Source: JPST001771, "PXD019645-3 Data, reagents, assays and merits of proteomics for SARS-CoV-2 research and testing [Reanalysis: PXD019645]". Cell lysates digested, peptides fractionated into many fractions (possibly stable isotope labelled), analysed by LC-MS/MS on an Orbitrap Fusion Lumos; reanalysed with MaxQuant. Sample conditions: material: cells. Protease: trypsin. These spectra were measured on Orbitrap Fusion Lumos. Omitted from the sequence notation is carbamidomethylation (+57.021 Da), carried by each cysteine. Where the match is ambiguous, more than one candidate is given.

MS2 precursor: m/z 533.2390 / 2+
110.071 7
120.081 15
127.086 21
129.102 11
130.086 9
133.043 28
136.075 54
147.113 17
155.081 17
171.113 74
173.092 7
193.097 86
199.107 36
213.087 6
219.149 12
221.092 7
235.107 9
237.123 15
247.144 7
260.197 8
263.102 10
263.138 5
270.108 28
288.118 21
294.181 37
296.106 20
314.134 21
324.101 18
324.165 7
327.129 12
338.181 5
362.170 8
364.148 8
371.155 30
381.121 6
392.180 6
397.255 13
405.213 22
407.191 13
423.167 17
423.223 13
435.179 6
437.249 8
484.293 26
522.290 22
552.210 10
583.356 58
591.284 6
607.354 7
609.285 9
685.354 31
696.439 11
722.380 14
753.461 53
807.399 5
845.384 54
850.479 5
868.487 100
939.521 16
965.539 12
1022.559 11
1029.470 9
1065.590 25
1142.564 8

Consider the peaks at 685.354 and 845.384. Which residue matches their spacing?
That is a gap of 160.030, so it matches cysteine (C) with carbamidomethylation (residue mass 160.031).

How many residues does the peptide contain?
The peptide has 8 residues.

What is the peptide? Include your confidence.
* GYCYVEFK [0.99]

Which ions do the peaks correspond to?
147.11 (y1), 294.18 (y2), 423.22 (y3), 522.29 (y4), 685.35 (y5), 845.38 (y6), 221.09 (b2), 381.12 (b3), 129.10 (y1-H2O), 130.09 (y1-NH3), 405.21 (y3-H2O), 193.10 (a2), 392.18 (int(YVE)), 423.17 (int(CYV)), 552.21 (int(CYVE)), 120.08 (imm F), 133.04 (imm C(cam)), 136.08 (imm Y)

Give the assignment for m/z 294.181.
That's y2 at m/z 294.181, in other words the last 2 residues (FK), charge 1+.

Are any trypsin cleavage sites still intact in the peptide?
Zero.

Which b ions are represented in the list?
b2 and b3.